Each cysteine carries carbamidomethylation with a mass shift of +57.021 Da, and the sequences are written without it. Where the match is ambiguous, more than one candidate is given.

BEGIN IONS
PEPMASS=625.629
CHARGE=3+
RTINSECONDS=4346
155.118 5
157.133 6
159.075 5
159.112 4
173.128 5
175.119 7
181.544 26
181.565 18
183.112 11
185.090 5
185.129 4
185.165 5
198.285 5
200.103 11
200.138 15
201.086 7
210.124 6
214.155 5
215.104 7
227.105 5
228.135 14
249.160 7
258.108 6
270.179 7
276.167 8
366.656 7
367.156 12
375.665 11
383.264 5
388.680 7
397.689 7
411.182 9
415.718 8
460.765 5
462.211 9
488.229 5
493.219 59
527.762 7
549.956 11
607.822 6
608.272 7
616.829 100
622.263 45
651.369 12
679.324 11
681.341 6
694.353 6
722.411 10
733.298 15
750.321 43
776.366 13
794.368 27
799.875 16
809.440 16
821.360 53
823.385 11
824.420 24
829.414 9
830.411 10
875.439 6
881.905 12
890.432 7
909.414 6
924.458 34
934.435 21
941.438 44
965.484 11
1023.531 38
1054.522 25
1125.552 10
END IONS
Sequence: KTSDFNTFLAQEGCTR [0.99]
Calculated mass: 1873.8629 Da
Explained intensity: 44%
Backbone bonds with an ion: 8 of 15
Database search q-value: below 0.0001
Observed mass: 1873.865 Da
Stretches of unproven order: K1-T7, G13-C14
Fragment assignments:
175.12: y1
276.17: y2
493.22: y4
622.26: y5
750.32: y6
375.67: y6(2+)
821.36: y7
411.18: y7(2+)
934.44: y8
794.37: b7
397.69: b7(2+)
941.44: b8
1054.52: b9
527.76: b9(2+)
1125.55: b10
733.30: y6-NH3
366.66: y6-H2O(2+)
776.37: b7-H2O
388.68: b7-H2O(2+)
462.21: b8-H2O(2+)
157.13: LA-CO internal
185.13: LA internal
200.10: AQ internal
258.11: QE internal

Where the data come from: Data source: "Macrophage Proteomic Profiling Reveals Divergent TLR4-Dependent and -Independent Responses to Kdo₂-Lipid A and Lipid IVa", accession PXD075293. The sample is from Mus musculus. Recorded for this sample: strain: immortalized bone-marrow-derived macrophages (iBMDM); material: cells; genotype: wild type; treatment: Pam3CSK4 priming then transfected Kdo2-lipid A (double stimulation); time: 6 h priming then 24 h transfection. The protease used was trypsin. Spectra were acquired by HCD fragmentation; the instrument was LTQ Orbitrap Elite.